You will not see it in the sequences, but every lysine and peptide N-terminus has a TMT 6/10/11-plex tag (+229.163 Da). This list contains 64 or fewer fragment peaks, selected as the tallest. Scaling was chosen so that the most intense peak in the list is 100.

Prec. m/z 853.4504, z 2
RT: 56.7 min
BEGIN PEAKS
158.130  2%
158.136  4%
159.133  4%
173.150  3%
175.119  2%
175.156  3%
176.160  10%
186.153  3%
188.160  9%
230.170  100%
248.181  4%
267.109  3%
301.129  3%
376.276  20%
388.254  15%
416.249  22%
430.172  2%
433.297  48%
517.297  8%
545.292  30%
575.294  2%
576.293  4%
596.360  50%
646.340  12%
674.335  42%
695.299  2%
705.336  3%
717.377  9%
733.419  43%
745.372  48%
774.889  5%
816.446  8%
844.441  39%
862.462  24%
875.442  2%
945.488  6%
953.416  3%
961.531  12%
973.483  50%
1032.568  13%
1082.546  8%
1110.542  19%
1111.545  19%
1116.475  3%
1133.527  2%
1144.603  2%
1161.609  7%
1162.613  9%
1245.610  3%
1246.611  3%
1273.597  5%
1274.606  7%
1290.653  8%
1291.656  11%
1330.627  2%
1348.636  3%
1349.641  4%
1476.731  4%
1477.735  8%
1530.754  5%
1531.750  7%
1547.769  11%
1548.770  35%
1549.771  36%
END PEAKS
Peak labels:
* 376.28 = y1
* 433.30 = y2
* 596.36 = y3
* 733.42 = y4
* 862.46 = y5
* 961.53 = y6
* 1032.57 = y7
* 1161.61 = y8
* 1290.65 = y9
* 416.25 = b1
* 545.29 = b2
* 674.34 = b3
* 745.37 = b4
* 844.44 = b5
* 973.48 = b6
* 1110.54 = b7
* 1273.60 = b8
* 1330.63 = b9
* 388.25 = a1
* 517.30 = a2
* 646.34 = a3
* 717.38 = a4
* 816.45 = a5
* 945.49 = a6
* 1082.55 = a7
* 1245.61 = a8
* 267.11 = int EH
* 301.13 = int HY
* 430.17 = int EHY
* 230.17 = intact tag
* 1111.55 = b7 13C
* 1162.61 = y8 13C
* 1246.61 = a8 13C
* 1274.61 = b8 13C
* 1291.66 = y9 13C
Top candidate: WEEAVEHYGK (confident)
Elemental formula: C73[13C]8H118N16[15N]2O22
Error: -0.9 ppm
Cleavages seen: 9 of 9
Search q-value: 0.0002
Protein: SD10334p (unc-45, Q960B1)
Protein's organism: Drosophila melanogaster
Neutral mass: 1704.886 Da

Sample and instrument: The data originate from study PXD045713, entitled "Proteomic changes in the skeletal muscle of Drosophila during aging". Taxon: Drosophila melanogaster. Sample conditions: run type: fraction series; strain: w1118; material: thorax (skeletal muscle), male; mixed conditions: age 1 week and 8 weeks; fraction: 13. Cleavage enzyme: trypsin. The instrument was Orbitrap Fusion, and the fragmentation method was HCD.